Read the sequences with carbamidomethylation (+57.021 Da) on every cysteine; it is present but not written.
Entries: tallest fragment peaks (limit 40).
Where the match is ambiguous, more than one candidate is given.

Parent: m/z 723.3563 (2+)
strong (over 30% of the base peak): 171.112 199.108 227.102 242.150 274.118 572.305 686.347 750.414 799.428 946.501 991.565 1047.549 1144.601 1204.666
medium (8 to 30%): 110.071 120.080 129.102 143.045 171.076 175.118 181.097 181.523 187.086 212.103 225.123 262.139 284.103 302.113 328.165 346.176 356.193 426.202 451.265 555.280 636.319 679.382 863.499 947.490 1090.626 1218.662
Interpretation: DWPTFLNPNVDK (firm, 99%)
Modifications: none
Formula: C67H96N16O20
Monoisotopic mass: 1444.6987 Da
Precursor mass error: -0.4 ppm
Share of listed intensity explained: 59%
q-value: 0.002
Measured neutral mass: 1444.698 Da
Termini: one end was not made by the enzyme
Residues whose order the peaks leave open: D1-W2, P8-V10, D11-K12
Matched peaks: {"572.305": "y5+", "274.118": "a2+", "946.501": "y8+", "171.112": "int(PT-CO)", "1047.549": "y9+", "686.347": "y6+", "199.108": "int(PT)", "799.428": "y7+", "1144.601": "y10+", "120.080": "imm. F", "328.165": "int(PTF-H2O)", "346.176": "int(PTF)", "212.103": "int(NP)", "302.113": "b2+", "181.097": "int(PT-H2O)", "284.103": "b2-H2O+", "262.139": "y2+", "129.102": "y1-H2O+", "426.202": "int(PNVD)", "555.280": "y5-NH3+"}

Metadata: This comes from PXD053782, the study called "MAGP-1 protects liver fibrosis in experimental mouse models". Origin (species): Mus musculus. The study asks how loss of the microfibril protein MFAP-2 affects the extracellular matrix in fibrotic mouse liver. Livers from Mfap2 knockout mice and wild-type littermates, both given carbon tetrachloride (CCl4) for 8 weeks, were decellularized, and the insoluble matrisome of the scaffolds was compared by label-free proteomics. Protease: trypsin. Instrument: LTQ Orbitrap Elite; fragmentation: HCD.